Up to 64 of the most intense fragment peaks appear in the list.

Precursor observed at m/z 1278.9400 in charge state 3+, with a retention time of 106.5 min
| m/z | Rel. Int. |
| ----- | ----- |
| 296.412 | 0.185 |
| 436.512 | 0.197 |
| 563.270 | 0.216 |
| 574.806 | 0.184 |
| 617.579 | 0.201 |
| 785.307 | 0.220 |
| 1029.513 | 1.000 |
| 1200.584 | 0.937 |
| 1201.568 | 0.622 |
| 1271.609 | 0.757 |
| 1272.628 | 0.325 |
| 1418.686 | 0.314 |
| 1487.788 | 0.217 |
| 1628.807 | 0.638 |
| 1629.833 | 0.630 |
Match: SMMQSLSQNPDLAAQMMLNNPLFAGNPQLQEQMR isolated at M+1
Assignment confidence: 0.60
Close rivals: n/a
Neutral mass: 3833.798 Da (M+1 peak)
Peak annotations:
* 563.270 = y4
* 1029.513 = y8
* 1200.584 = y10
* 1271.609 = y11
* 1418.686 = y12
* 1628.807 = y14

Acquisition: The sample was obtained from Homo sapiens. Cleavage enzyme: trypsin. Fragmentation technique: HCD.